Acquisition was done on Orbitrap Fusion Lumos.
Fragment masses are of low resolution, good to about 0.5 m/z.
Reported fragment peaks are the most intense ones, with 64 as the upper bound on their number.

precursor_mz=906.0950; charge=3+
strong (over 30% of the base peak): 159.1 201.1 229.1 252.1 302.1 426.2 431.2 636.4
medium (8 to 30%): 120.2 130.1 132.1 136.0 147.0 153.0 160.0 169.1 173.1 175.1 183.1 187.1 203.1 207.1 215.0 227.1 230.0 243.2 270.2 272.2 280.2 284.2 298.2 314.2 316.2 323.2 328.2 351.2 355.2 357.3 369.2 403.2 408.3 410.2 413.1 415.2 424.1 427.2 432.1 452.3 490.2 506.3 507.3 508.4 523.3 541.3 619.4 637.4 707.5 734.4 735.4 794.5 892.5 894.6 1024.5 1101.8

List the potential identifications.
SDVEIPATVTAFSFEDDSAPLS[Phospho]PLK
Match probability: 0.99

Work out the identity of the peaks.
y1 = 147.0; y3 = 357.3; y6 = 734.4; y8 = 892.5; b2 = 203.1; b3 = 302.1; b4 = 431.2; y1-NH3 = 130.1; y2-NH3 = 243.2; y4-H3PO4 = 426.2; y6-H3PO4 = 636.4; y7-H3PO4 = 707.5; y8-H3PO4 = 794.5; y10-H3PO4 = 1024.5; a2 = 175.1; a4 or y7++ = 403.2; imm. F = 120.2; b4 M+1 = 432.1; y6 M+1 = 735.4

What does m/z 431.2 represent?
m/z 431.2 is b4: the first 4 residues (SDVE), charge 1+.

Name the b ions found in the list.
b2, b3 and b4.